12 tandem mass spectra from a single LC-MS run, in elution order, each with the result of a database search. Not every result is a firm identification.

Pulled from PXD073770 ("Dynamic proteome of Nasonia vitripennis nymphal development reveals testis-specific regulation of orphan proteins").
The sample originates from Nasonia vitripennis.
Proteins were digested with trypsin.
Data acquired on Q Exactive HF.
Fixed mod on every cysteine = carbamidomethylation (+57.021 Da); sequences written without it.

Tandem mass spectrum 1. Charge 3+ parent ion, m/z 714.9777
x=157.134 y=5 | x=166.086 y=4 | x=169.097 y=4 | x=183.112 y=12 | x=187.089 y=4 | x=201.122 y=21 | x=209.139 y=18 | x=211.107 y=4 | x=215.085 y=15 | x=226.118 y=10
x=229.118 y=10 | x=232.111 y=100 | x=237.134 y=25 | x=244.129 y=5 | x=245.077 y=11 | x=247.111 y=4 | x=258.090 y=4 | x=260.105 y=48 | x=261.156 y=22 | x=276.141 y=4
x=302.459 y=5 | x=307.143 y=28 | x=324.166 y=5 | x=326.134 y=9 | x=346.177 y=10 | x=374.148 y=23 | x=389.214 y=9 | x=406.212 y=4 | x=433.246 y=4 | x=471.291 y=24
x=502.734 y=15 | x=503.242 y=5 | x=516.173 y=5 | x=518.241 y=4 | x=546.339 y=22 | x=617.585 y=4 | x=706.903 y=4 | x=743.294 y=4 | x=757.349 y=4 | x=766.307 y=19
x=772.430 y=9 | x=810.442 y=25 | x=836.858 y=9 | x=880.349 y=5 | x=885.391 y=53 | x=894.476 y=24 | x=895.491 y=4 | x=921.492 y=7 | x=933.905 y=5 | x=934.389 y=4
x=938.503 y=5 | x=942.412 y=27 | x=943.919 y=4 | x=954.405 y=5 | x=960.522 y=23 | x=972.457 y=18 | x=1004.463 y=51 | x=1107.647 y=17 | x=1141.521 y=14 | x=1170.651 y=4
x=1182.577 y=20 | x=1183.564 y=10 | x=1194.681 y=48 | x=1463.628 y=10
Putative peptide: not identified

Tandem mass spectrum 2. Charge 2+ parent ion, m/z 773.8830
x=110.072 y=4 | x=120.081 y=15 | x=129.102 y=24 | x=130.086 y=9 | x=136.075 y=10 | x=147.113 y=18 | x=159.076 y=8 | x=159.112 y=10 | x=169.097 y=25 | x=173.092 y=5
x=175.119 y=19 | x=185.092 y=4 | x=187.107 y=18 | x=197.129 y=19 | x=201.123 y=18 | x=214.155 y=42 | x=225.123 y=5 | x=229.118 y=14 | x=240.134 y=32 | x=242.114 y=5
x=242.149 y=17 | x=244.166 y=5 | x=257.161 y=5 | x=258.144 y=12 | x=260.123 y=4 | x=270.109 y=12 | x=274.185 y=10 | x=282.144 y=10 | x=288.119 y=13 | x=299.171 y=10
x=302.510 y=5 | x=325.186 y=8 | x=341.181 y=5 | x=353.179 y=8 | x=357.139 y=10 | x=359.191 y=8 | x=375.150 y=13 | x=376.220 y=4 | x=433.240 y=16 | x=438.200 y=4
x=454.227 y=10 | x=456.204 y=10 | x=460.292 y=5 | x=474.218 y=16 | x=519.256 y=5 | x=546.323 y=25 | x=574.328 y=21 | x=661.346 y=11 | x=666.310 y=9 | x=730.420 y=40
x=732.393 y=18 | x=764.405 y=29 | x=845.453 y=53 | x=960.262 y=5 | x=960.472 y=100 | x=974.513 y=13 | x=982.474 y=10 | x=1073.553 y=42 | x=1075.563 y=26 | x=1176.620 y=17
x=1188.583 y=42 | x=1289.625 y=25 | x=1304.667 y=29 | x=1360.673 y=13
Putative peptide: VSATDIDDGVNSVVR
Confidence: 90%
Runners-up: none close
Peak labels: 960.472 y9 | 845.453 y8 | 1188.583 y11 | 1073.553 y10 | 730.420 y7 | 240.134 b3-H2O | 1289.625 y12 | 169.097 b2-H2O | 574.328 y5 | 175.119 y1 | 187.107 b2 | 201.123 DI-CO internal | 474.218 b5 | 229.118 DI internal | 375.150 SATD internal | 288.119 ATD internal | 1360.673 y13 | 270.109 ATD-H2O internal | 258.144 b3 | 456.204 b5-H2O | 274.185 y2 | 159.112 a2 | 159.076 SA internal | 359.191 b4 | 257.161 y2-NH3 | 341.181 b4-H2O | 173.092 AT internal | 242.114 SAT-H2O internal | 460.292 y4 | 260.123 SAT internal

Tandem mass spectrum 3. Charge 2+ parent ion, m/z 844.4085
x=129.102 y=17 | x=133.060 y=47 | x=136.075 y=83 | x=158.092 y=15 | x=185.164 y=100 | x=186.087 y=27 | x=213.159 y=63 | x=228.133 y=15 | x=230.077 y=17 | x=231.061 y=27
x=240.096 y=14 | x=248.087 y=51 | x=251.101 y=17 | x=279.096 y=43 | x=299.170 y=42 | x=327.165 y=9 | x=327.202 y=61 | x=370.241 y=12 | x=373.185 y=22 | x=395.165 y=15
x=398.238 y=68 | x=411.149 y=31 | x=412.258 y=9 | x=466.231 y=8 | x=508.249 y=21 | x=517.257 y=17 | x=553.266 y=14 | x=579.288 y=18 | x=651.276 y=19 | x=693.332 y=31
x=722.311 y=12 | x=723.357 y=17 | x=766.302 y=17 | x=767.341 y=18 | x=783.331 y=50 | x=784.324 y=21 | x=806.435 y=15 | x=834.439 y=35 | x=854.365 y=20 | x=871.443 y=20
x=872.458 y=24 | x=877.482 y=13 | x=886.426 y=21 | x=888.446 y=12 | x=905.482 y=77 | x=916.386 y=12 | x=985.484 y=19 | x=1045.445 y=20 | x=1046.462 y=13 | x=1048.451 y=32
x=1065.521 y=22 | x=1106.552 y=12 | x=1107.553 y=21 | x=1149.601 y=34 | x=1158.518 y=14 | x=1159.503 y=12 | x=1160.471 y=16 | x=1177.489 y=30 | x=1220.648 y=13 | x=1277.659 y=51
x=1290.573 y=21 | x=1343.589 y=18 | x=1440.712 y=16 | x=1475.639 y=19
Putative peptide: VLNAIEGHAPFQYDN
Confidence: 99%
Runners-up: none close
Cleavage: one end was not made by the enzyme
Peak labels: 185.164 a2 | 136.075 imm(Y) | 905.482 b9 | 398.238 b4 | 213.159 b2 | 327.202 b3 | 248.087 y2 | 1277.659 b12 | 783.331 y6 | 133.060 y1 | 279.096 YD internal | 299.170 LNA internal | 834.439 b8 | 1149.601 b11 | 1048.451 y9 | 411.149 y3 | 1177.489 y10 | 186.087 NA internal | 231.061 y2-NH3 | 373.185 PFQ internal | 1290.573 y11 | 854.365 y7 | 651.276 PFQYD internal | 1475.639 y13 | 1343.589 y12-H2O | 251.101 YD-CO internal | 230.077 y2-H2O | 766.302 y6-NH3 | 1160.471 y10-NH3 | 1440.712 b13 | 158.092 NA-CO internal | 228.133 LN internal | 395.165 EGHA internal | 877.482 a9 | 370.241 a4 | 888.446 b9-NH3

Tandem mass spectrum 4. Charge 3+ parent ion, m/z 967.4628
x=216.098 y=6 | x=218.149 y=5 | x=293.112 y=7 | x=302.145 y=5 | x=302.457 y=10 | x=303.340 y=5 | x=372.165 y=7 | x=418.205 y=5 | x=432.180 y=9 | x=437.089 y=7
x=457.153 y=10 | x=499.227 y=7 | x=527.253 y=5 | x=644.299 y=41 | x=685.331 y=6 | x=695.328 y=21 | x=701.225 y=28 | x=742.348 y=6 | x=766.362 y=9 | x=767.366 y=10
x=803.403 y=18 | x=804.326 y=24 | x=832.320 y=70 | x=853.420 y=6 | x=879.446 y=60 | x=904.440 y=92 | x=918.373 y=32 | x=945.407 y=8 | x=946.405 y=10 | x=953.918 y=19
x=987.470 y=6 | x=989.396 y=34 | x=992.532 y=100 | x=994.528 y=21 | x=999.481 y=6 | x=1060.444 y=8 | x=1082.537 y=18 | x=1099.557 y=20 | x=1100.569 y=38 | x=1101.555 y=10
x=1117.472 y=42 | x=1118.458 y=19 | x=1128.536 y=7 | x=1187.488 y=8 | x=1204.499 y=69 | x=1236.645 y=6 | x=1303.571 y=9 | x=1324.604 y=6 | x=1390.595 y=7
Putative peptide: ACLGHGVAIIPFGGGTSVSGAANCPENER as its M+2 isotope
Confidence: 99%
Runners-up: none close
Peak labels: 992.532 b10 | 1204.499 y11 | 879.446 b9 | 1117.472 y10 | 644.299 y5 | 989.396 y8 | 918.373 y7 | 804.326 y6 | 695.328 b7 | 953.918 y19^2 | 767.366 b8+i | 766.362 b8 | 1303.571 y12 | 1187.488 y11-NH3 | 945.407 y19-NH3^2 | 1060.444 y9 | 1390.595 y13 | 1236.645 b12 | 216.098 GGT internal | 418.205 y3

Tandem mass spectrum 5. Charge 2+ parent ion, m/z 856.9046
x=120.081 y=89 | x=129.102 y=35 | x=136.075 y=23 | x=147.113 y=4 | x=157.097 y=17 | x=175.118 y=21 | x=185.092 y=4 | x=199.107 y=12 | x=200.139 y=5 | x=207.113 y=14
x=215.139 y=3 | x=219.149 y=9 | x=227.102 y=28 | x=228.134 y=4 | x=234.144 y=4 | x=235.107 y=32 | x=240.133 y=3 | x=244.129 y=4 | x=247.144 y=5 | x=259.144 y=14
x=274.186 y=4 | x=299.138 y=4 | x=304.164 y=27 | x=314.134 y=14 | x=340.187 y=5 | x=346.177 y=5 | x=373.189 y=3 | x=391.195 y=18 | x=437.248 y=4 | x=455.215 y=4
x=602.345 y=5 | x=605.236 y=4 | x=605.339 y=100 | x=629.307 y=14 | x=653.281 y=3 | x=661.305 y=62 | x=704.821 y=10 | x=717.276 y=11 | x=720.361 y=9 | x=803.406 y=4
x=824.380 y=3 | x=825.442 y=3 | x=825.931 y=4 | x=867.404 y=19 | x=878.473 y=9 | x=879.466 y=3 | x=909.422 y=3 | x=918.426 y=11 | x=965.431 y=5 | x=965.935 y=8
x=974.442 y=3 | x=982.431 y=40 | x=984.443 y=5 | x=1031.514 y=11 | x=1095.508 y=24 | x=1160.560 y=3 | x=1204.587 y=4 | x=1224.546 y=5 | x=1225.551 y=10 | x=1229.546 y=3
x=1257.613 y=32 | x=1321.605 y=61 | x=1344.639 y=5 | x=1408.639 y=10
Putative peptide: GVFSPEIDM(ox)DPAYVR as its M+1 isotope
Confidence: 99%
Runners-up: none close
Peak labels: 605.339 y5 | 120.081 imm(F) | 661.305 y11^2 | 1321.605 y11 | 982.431 y8 | 129.102 a2 | 1257.613 y11-CH4SO | 235.107 FS internal | 227.102 PE internal | 304.164 b3 | 1095.508 y9 | 136.075 imm(Y) | 175.118 y1 | 867.404 y7 | 391.195 b4 | 157.097 b2 | 207.113 FS-CO internal | 629.307 y11-CH4SO^2 | 314.134 SPE internal | 199.107 PE-CO internal | 717.276 PEIDM(ox)D internal | 918.426 y8-CH4SO | 1031.514 y9-CH4SO | 1408.639 y12 | 704.821 y12^2 | 1225.551 y10+i | 720.361 y6 | 219.149 VF-CO internal | 1344.639 y12-CH4SO | 1224.546 y10 | 340.187 PEI internal | 247.144 VF internal | 455.215 PEID internal | 803.406 y7-CH4SO | 437.248 y3 | 185.092 SP internal | 274.186 y2 | 1160.560 y10-CH4SO | 373.189 b4-H2O

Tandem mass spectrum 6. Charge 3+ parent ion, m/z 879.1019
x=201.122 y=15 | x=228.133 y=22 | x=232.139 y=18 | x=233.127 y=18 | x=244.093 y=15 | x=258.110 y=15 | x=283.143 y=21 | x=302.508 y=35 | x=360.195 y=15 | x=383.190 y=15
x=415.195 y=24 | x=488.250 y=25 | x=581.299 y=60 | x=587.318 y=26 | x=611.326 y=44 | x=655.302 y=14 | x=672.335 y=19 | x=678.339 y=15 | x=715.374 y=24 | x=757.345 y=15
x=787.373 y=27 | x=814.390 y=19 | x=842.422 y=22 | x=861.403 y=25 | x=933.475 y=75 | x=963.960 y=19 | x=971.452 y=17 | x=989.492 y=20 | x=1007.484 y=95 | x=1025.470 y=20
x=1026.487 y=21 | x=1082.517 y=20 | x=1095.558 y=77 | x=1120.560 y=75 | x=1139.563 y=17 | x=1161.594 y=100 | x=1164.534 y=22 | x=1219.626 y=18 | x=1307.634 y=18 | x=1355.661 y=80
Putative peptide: KQFGPNPNEEWSVIEYQVQQGR as its M+2 isotope
Confidence: 90%
Runners-up: none close
Peak labels: 1007.484 y8 | 1120.560 y9 | 587.318 y5 | 488.250 y4 | 861.403 y7-NH3 | 715.374 y6 | 672.335 b6 | 232.139 y2 | 1219.626 y10 | 360.195 y3 | 757.345 b13^2 | 655.302 b6-NH3

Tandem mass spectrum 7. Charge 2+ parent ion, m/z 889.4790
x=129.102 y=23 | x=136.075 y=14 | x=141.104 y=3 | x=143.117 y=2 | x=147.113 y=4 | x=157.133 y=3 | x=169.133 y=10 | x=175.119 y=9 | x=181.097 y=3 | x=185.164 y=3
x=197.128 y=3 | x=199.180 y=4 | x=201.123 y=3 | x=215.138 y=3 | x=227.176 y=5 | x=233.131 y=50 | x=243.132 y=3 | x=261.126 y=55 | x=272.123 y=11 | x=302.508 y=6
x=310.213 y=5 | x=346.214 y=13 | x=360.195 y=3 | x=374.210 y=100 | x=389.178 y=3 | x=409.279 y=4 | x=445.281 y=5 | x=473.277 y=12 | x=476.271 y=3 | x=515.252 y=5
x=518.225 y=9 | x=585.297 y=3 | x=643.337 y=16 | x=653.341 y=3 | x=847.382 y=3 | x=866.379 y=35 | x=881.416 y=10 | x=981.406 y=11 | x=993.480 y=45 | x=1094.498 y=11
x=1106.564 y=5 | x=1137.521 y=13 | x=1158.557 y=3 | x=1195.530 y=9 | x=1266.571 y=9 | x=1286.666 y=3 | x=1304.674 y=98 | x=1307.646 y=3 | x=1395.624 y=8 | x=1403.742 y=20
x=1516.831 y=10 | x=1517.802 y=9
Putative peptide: M(ox)IIVPTIPYQESELK as its M+1 isotope
Confidence: 99%
Runners-up: none close
Peak labels: 374.210 b3 | 1304.674 y11 | 261.126 b2 | 233.131 a2 | 993.480 y8 | 129.102 y1-H2O | 1403.742 y12 | 136.075 imm(Y) | 346.214 a3 | 473.277 b4 | 1516.831 y13 | 518.225 PYQE internal | 310.213 b3-CH4SO | 227.176 II internal | 445.281 a4 | 1106.564 y9 | 409.279 b4-CH4SO | 147.113 y1 | 199.180 II-CO internal | 1286.666 y11-H2O | 215.138 TI internal | 197.128 b2-CH4SO | 389.178 PYQ internal | 476.271 y4 | 243.132 EL internal

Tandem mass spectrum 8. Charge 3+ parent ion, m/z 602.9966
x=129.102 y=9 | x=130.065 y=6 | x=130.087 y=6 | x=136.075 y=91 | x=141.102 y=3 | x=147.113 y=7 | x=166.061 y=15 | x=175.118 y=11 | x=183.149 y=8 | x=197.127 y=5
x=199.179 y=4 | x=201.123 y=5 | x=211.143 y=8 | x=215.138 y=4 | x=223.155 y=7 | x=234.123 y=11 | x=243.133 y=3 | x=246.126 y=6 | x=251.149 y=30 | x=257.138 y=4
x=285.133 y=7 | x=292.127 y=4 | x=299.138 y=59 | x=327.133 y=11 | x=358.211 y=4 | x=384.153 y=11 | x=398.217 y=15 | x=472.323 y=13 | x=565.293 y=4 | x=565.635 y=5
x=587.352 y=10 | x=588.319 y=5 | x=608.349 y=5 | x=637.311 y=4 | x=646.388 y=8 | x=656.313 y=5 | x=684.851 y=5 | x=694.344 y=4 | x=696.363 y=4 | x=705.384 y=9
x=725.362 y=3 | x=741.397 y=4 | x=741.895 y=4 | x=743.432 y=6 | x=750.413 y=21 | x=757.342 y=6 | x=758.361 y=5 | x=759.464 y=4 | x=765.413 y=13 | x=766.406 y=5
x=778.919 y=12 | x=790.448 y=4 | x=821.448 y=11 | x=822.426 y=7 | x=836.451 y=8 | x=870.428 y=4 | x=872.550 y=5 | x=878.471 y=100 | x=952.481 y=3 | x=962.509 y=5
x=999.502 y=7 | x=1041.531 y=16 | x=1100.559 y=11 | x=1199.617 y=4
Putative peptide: not identified

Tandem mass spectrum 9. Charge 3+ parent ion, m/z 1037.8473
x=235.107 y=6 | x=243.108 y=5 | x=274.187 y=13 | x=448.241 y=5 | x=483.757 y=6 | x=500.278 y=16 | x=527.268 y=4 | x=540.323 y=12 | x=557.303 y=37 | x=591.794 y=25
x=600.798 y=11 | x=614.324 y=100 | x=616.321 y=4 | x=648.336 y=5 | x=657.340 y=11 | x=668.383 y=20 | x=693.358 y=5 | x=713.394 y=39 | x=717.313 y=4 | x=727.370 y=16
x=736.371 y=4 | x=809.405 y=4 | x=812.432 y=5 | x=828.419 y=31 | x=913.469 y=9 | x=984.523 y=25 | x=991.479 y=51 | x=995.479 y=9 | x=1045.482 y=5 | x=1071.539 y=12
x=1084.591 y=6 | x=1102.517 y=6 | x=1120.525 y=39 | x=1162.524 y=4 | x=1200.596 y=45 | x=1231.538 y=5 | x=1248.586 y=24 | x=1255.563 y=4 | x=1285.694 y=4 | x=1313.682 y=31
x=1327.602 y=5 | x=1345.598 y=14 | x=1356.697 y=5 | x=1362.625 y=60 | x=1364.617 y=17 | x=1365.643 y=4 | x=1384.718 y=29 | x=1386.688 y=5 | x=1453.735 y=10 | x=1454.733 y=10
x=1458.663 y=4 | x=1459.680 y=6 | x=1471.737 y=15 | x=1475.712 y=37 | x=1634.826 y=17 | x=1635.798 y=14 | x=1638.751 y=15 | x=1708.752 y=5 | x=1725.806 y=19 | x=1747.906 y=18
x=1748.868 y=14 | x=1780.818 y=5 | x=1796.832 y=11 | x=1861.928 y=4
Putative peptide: RLQAAQGSTASEIASYLNQEYDVGGPEVR as its M+2 isotope
Confidence: 99%
Runners-up: none close
Peak labels: 614.324 y6 | 1362.625 y12 | 991.479 y9 | 1200.596 b12 | 713.394 y7 | 1120.525 y10 | 1475.712 y13 | 557.303 y5 | 828.419 y8 | 1313.682 b13 | 1384.718 b14 | 984.523 b10 | 591.794 b12-H2O^2 | 1248.586 y11 | 668.383 b6 | 1725.806 y15 | 1747.906 b17 | 1634.826 b16 | 500.278 y4 | 727.370 b15-H2O^2 | 1638.751 y14 | 1471.737 b15 | 1345.598 y12-NH3 | 274.187 y2 | 540.323 b5 | 1071.539 b11 | 657.340 b13^2 | 1796.832 y16 | 600.798 b12^2 | 1454.733 b15-NH3 | 1453.735 b15-H2O | 913.469 b9 | 483.757 b10-H2O^2 | 1102.517 y10-H2O | 1459.680 b28-NH3^2 | 812.432 b8 | 448.241 b9-H2O^2 | 1708.752 y15-NH3 | 243.108 NQ internal | 648.336 b13-H2O^2 | 1231.538 y11-NH3 | 1458.663 y13-NH3 | 736.371 b15^2 | 527.268 b11-H2O^2 | 1861.928 b18 | 809.405 b16-NH3^2

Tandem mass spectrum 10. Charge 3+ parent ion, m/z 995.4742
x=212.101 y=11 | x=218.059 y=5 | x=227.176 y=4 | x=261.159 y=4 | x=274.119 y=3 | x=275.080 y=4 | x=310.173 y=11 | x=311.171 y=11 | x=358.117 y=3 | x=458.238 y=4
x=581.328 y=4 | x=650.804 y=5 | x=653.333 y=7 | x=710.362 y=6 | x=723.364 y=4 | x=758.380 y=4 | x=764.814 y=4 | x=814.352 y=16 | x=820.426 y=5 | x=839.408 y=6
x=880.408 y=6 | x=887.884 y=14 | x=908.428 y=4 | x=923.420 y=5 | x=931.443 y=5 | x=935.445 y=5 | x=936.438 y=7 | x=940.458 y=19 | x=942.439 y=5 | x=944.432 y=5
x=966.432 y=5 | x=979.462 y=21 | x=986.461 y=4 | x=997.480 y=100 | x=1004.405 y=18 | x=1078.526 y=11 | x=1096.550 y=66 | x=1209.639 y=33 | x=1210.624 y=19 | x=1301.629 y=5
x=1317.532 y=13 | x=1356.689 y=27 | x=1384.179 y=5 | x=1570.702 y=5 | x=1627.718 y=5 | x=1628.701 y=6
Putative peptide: GCGTCIAFHPSEPNVFLVGTEEGTIYK as its M+1 isotope
Confidence: 99%
Runners-up: none close
Peak labels: 997.480 y9 | 1096.550 y10 | 1209.639 y11 | 1356.689 y12 | 979.462 y9-H2O | 940.458 y8 | 1004.405 b9 | 814.352 b15^2 | 887.884 b16^2 | 1317.532 b12 | 1078.526 y10-H2O | 310.173 y2 | 311.171 PNV internal | 212.101 PN internal | 839.408 y7 | 710.362 y6 | 218.059 b2 | 944.432 b17^2 | 458.238 PNVF internal | 581.328 y5 | 261.159 FL internal | 275.080 b3 | 764.814 b14^2 | 358.117 b4-H2O

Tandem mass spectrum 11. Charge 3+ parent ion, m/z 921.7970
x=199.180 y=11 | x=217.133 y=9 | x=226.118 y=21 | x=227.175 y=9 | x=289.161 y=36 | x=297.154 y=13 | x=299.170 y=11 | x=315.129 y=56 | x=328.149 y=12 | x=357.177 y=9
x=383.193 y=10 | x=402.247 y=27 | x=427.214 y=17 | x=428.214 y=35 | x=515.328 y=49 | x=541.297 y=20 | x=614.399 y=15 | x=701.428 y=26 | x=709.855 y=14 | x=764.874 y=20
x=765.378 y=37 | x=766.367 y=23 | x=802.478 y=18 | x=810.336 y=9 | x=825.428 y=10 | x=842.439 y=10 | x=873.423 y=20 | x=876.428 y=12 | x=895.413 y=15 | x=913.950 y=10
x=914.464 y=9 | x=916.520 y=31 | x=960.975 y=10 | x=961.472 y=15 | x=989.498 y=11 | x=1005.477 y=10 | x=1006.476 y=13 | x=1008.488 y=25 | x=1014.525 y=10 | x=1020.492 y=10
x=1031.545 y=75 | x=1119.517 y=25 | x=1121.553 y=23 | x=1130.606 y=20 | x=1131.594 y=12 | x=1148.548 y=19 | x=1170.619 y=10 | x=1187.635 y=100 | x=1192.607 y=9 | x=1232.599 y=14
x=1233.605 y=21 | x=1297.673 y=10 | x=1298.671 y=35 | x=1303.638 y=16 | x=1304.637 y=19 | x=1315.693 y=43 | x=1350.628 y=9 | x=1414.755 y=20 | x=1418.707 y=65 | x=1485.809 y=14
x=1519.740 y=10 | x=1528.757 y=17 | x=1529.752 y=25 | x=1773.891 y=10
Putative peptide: GQLQTSQVFPFPQALNEEQEETLK as its M+2 isotope
Confidence: 90%
Runners-up: none close
Peak labels: 765.378 y13^2+i | 1529.752 b14 | 1119.517 y9 | 1233.605 b11 | 764.874 y13^2 | 1304.637 y11+i | 1528.757 y13 | 1303.638 y11 | 1232.599 y10 | 1006.476 y8+i | 876.428 y7 | 299.170 b3 | 989.498 b9 | 842.439 b8 | 1005.477 y8

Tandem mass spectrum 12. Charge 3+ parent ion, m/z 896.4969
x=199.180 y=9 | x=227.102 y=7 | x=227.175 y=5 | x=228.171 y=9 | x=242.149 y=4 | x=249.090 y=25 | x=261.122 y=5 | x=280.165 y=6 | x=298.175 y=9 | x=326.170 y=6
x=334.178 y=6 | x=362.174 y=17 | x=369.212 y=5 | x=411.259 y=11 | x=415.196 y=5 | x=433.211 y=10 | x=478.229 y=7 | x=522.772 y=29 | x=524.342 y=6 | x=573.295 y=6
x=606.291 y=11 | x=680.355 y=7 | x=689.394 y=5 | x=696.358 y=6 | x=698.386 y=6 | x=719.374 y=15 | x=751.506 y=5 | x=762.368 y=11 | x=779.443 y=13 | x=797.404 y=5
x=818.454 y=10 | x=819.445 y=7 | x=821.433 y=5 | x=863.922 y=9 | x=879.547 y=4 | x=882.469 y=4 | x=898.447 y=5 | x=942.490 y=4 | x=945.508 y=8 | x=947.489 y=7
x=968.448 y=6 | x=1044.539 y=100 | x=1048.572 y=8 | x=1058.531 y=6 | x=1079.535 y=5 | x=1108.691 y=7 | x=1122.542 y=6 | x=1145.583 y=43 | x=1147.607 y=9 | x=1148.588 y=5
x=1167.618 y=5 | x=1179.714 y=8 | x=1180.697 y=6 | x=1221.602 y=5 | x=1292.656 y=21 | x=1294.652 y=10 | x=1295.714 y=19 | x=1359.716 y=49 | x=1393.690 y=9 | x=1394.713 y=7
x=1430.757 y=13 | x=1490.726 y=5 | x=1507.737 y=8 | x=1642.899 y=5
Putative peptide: VKPSILIGASAAANTFTPEVLQEMAK as its M+1 isotope
Confidence: 90%
Runners-up: none close
Peak labels: 1044.539 y9 | 1145.583 y10 | 522.772 y9^2 | 1292.656 y11 | 719.374 y6 | 606.291 y5 | 411.259 PSIL internal | 818.454 y7 | 1393.690 y12 | 228.171 b2 | 199.180 IL-CO internal | 298.175 PSI internal | 1179.714 b13 | 1507.737 y13 | 478.229 y4 | 947.489 y8 | 227.102 PE internal | 696.358 PEVLQE internal | 280.165 PSI-H2O internal | 326.170 PEV internal | 573.295 y10^2 | 524.342 PSILI internal | 751.506 b7 | 227.175 IL internal | 1490.726 y13-NH3 | 689.394 b15-NH3^2 | 1642.899 b17 | 242.149 LQ internal